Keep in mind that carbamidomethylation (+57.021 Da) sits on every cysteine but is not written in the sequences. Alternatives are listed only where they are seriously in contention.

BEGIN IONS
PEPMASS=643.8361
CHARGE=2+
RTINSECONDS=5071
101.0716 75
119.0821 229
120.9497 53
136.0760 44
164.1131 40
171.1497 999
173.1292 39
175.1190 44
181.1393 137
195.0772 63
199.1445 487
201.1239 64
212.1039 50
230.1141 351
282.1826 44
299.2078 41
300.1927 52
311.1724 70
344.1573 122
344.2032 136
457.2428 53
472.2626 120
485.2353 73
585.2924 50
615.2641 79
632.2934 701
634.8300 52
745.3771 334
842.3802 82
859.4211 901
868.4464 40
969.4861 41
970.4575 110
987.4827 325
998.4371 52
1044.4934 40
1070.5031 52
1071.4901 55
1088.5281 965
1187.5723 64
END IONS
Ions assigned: 181.1393 = y1, 344.2032 = y2, 472.2626 = y3, 632.2934 = y4, 745.3771 = y5, 859.4211 = y6, 987.4827 = y7, 1088.5281 = y8, 199.1445 = b2, 300.1927 = b3, 164.1131 = y1-NH3, 615.2641 = y4-NH3, 970.4575 = y7-NH3, 585.2924 = y9-H2O²⁺, 282.1826 = b3-H2O, 171.1497 = a2, 634.8300 = parent-H2O²⁺, 173.1292 = int VT-CO, 201.1239 = int VT, 212.1039 = int TQ-H2O, 230.1141 = int TQ, 344.1573 = int TQN, 457.2428 = int TQNI, 101.0716 = imm Q, 136.0760 = imm Y
ID: VVTQNICQYR(+6.02) (prob. 0.99)
Elemental formula: C48[13C]6H89N17O17S
Bond coverage: 8 of 9
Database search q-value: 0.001
Taxon: Homo sapiens
Precursor neutral mass: 1285.658 Da
Residues whose order the peaks leave open: none

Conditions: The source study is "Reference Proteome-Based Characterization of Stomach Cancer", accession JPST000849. Material from Homo sapiens was analysed. Sample details: strain: SNU-5; material: cells; health: stomach cancer; fraction: fraction 7. The sample was digested using trypsin. Mass spectrometer: Q Exactive. Fragmentation method: HCD.